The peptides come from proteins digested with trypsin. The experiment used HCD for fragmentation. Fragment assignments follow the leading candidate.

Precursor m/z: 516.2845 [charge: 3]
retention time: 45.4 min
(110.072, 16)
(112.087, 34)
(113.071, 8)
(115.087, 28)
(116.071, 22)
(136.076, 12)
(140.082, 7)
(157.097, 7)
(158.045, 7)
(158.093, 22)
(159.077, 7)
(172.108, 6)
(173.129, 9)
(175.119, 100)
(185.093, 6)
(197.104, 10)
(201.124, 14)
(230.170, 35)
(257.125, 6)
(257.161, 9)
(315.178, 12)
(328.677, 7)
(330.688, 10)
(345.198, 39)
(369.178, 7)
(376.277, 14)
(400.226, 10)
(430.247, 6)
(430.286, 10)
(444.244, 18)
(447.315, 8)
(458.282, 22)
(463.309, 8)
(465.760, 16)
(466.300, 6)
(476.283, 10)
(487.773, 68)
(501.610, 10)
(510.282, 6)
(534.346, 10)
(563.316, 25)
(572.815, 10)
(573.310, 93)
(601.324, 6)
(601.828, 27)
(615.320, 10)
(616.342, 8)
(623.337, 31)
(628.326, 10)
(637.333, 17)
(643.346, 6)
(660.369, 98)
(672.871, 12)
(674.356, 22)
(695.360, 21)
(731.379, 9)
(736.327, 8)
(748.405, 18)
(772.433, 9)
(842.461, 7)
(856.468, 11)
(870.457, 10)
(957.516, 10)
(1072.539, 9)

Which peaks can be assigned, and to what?
175.119 [y1 +R], 476.283 [y4 +TTV], 563.316 [y5 +S], 660.369 [y6 +P], 330.688 [y6^2], 487.773 [y9^2 +TGR], 601.828 [y11^2 +LD], 345.198 [b1 +(+229.16)-D], 458.282 [b2 +L], 573.310 [b3 +D], 674.356 [b4 +T], 731.379 [b5 +G], 444.244 [b6^2 +R], 637.333 [b10^2], 158.093 [y1-NH3], 257.161 [y2-NH3], 643.346 [y6-NH3], 400.226 [y7-NH3^2], 856.468 [y8-NH3], 957.516 [y9-NH3], 1072.539 [y10-NH3], 870.457 [b6-NH3], 628.326 [b10-H2O^2], 430.286 [a2], 510.282 [precursor-H2O^3], 157.097 [internal-PS-CO], 159.077 [internal-TG], 173.129 [internal-TV-CO], 185.093 [internal-PS], 201.124 [internal-TV], 315.178 [internal-TGR], 112.087 [imm. R-NH3], 230.170 [whole tag]

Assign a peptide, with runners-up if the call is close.
(+229.16)-DLDTGRPSTTVR - confident, 99%

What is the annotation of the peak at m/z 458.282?
m/z 458.282 is assigned as b2, that is, the first 2 residues (DL), charge 1+.

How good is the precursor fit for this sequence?
That is an error of +0.2 ppm, since the calculated m/z is 516.2844.

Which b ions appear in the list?
b1, b2, b3, b4, b5, b6 and b10.